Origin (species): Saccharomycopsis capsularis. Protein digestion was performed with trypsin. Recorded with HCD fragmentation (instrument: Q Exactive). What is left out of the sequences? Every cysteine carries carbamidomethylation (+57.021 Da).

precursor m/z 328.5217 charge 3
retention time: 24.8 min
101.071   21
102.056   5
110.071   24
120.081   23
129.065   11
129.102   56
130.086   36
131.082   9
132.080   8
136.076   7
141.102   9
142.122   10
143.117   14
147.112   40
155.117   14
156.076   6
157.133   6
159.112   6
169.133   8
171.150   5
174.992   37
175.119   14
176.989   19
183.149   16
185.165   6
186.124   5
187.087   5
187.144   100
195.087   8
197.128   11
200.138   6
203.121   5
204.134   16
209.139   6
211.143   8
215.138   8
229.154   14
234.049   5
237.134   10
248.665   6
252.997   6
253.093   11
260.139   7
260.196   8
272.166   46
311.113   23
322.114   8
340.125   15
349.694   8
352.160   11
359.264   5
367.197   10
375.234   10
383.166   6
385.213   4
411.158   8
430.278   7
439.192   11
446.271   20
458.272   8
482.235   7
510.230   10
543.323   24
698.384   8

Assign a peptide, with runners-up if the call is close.
TIASDHVLK 99%

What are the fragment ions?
[(110.071, "H immonium"), (129.102, "y1-H2O"), (130.086, "y1-NH3"), (147.112, "y1"), (187.144, "a2"), (197.128, "b2-H2O"), (215.138, "b2"), (248.665, "y4²⁺"), (260.196, "y2"), (322.114, "internal SDH-H2O"), (340.125, "internal SDH"), (349.694, "y6²⁺"), (352.160, "internal DHV"), (359.264, "y3"), (385.213, "y7²⁺"), (411.158, "internal ASDH"), (439.192, "internal SDHV"), (698.384, "y6")]

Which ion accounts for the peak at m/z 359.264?
The signal at m/z 359.264 corresponds to y3, namely the last 3 residues (VLK), charge 1+.

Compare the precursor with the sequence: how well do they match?
The calculated m/z is 328.5222, so the error is -1.5 ppm.